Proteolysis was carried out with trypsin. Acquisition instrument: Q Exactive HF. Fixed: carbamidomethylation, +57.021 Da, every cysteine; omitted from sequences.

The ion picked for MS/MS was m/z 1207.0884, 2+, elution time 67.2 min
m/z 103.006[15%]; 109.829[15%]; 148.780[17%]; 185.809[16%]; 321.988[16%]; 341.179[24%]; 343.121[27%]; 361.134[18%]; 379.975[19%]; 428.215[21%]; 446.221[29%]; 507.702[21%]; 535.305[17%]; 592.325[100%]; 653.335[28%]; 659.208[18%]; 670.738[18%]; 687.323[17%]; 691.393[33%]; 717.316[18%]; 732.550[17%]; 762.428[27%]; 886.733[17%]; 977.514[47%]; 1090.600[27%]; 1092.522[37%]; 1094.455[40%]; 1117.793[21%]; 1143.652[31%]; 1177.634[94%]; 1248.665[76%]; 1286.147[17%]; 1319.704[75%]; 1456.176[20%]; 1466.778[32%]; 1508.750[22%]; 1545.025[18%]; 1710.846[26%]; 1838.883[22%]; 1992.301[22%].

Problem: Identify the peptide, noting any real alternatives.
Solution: {"SESGITEDQFAASLSQAVGTSSLK": 0.99}

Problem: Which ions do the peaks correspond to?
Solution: y6 = 592.325, y12 = 1177.634, y13 = 1248.665, y14 = 1319.704, y10 = 977.514, b10 = 1094.455, y7 = 691.393, y15 = 1466.778, y11 = 1090.600, b4-H2O = 343.121, y8 = 762.428, y18 = 1838.883, b4 = 361.134, y5 = 535.305